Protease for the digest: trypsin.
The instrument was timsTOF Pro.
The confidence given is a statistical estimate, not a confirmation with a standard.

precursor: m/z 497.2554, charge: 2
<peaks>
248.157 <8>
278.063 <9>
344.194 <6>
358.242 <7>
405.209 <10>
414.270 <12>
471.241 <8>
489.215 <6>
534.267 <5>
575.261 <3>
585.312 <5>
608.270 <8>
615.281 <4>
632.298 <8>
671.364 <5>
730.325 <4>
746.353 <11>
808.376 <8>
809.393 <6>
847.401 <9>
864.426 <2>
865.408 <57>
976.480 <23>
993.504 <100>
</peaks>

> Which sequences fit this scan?
KM(+15.99)ENINTK
Posterior probability: 0.98

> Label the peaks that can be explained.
{"993.504": "prec", "865.408": "y7", "746.353": "b6", "847.401": "b7", "248.157": "y2", "632.298": "b5", "344.194": "y3-H2O", "615.281": "b5-NH3"}

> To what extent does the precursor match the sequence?
The calculated value is m/z 497.2553, and the resulting error is +0.2 ppm.

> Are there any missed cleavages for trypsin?
Missed sites: 1, after K1.

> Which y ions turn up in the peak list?
y2 and y7.

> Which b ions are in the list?
b5, b6 and b7.